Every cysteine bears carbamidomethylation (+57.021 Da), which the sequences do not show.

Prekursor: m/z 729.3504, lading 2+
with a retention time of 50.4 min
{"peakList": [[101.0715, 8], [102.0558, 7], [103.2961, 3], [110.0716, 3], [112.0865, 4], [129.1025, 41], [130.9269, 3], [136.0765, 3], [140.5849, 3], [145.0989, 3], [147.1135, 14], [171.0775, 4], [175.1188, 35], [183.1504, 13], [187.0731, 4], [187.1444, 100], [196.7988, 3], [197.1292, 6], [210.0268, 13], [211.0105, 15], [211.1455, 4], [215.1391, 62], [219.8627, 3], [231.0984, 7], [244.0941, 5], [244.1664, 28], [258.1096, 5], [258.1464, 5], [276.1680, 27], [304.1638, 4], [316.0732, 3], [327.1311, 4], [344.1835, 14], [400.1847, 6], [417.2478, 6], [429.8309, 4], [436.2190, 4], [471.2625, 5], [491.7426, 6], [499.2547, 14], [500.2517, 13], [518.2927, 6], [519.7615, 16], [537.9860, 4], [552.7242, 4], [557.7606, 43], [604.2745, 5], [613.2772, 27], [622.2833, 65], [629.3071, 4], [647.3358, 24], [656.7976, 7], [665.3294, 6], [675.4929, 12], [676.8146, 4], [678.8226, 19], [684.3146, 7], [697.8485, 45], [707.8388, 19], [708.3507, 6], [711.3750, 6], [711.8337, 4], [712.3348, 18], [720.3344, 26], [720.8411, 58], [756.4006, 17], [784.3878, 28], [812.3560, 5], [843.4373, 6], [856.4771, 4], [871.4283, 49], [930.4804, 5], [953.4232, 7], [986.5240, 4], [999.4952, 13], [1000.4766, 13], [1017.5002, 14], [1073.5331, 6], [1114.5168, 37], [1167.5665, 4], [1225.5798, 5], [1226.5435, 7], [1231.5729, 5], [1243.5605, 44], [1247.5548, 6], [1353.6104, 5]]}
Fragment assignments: a2 = 187.1444, y10²⁺ = 622.2833, b2 = 215.1391, parent-NH3²⁺ = 720.8411, y7 = 871.4283, y10 = 1243.5605, y9²⁺ = 557.7606, y9 = 1114.5168, y1 = 175.1188, y6 = 784.3878, y10-H2O²⁺ = 613.2772, parent-H2O²⁺ = 720.3344, y5 = 647.3358, y11²⁺ = 678.8226, b3 = 344.1835, y8 = 1000.4766, int. ET = 231.0984, immonium E = 102.0558, y10-NH3 = 1226.5435, b2-H2O = 197.1292, y4 = 518.2927, y3 = 417.2478, y8-H2O²⁺ = 491.7426, int. EN = 244.0941, y2 = 304.1638, y7²⁺ = 436.2190, immonium R-NH3 = 112.0865, immonium H = 110.0716
Plausible peptides:
#1 TLENQ[Deamidated]SHETLER (50%)
#2 TLEN[Deamidated]QSHETLER (50%)

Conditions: Species of origin: Homo sapiens. Conditions of this sample: material: glioblastoma cell line cells. Fragmentation was carried out by HCD.